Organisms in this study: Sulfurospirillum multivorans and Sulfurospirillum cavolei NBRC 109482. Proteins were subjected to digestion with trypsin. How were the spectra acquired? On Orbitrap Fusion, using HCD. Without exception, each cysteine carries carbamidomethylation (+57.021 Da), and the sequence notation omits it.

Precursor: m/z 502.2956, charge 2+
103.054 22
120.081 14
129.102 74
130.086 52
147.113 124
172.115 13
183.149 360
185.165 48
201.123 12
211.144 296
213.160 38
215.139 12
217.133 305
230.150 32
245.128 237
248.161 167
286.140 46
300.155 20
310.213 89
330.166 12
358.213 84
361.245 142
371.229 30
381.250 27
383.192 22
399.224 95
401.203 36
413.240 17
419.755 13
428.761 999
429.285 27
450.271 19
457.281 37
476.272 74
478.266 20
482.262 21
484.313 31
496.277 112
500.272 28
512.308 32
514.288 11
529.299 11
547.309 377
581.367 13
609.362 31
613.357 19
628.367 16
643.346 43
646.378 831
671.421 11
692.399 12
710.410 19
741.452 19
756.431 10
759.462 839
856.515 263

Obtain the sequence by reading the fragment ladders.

For precursor m/z 502.2956 and charge 2+: neutral mass 1002.577 Da.

The y-ion series, read from the C-terminus, with a start of 19.018 (water plus a proton):
y1 147.113: +128.095 = K
y2 248.161: +101.048 = T
y3 361.245: +113.084 = L/I
y4 476.272: +115.027 = D
y5 547.309: +71.037 = A
y6 646.378: +99.069 = V
y7 759.462: +113.084 = L/I
y8 856.515: +97.053 = P
From the last y ion to the intact peptide (MH+): 147.07 = F

b ions, from the N-terminus, starting at a proton (1.007):
b2 245.128: +244.121 = a gap that could be F + P, or L/I + M
b3 358.213: +113.085 = L/I
b4 457.281: +99.068 = V
b ion 643.346: +186.065 = a gap that could be W, or A + D, or E + G
b ion 756.431: +113.085 = L/I
Delta (MH+ - H2O - last b): 229.14 = a gap that could be K + T

The matched peptide reads FPLVADITK and has a calculated mass of 1002.575 Da. Telling L from I takes more than these masses.

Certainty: 99%
Explained peaks: 428.761 y8^2+, 759.462 y7, 646.378 y6, 547.309 y5, 183.149 int. PL-CO, 217.133 a2, 211.144 int. PL, 856.515 y8, 245.128 b2, 248.161 y2, 361.245 y3, 147.113 y1, 496.277 int. PLVAD, 399.224 int. LVAD, 310.213 int. PLV, 358.213 b3, 129.102 y1-H2O, 476.272 y4, 130.086 y1-NH3, 185.165 int. LV-CO, 286.140 int. VAD, 643.346 b6, 213.160 int. LV, 457.281 b4, 401.203 int. ADIT, 230.150 y2-H2O, 609.362 int. PLVADI, 371.229 y7-H2O^2+, 429.285 a4, 381.250 int. PLVA, 300.155 int. ADI, 741.452 y7-H2O, 628.367 y6-H2O, 120.081 F immonium, 419.755 y8-H2O^2+, 330.166 int. DIT, 215.139 int. IT, 529.299 y5-H2O, 756.431 b7